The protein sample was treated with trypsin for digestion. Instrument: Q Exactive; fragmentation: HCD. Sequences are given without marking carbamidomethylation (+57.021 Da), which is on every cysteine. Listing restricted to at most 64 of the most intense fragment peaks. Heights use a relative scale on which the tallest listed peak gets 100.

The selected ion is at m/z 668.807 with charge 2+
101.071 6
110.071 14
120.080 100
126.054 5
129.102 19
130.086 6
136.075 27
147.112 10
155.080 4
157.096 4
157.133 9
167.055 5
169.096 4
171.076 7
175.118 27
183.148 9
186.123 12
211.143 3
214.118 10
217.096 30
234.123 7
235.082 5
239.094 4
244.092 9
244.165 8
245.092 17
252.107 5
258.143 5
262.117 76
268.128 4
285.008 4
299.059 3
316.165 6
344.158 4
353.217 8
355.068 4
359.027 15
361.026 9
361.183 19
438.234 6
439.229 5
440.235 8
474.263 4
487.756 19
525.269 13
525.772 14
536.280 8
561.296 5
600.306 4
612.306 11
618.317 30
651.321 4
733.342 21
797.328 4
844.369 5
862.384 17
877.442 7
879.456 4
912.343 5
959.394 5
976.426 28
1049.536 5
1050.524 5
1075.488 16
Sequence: FNVNEDGSIGER [99%]
Modifications: none
Formula: C55H85N17O22
Calculated monoisotopic mass: 1335.6055 Da
Cleavages seen: 9 of 11
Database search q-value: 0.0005
Order not shown by the fragments: F1-N2, G10-E11
Ions assigned:
120.080: immonium F
262.117: b2
618.317: y6
976.426: b9
175.118: y1
733.342: y7
361.183: b3
862.384: y8
245.092: b2-17
1075.488: y10
186.123: int(NV-28)
214.118: int(NV)
244.092: int(NE)
234.123: a2
959.394: b9-17
258.143: int(GSI)
844.369: y8-18
561.296: y5
344.158: b3-17
474.263: y4
600.306: y6-18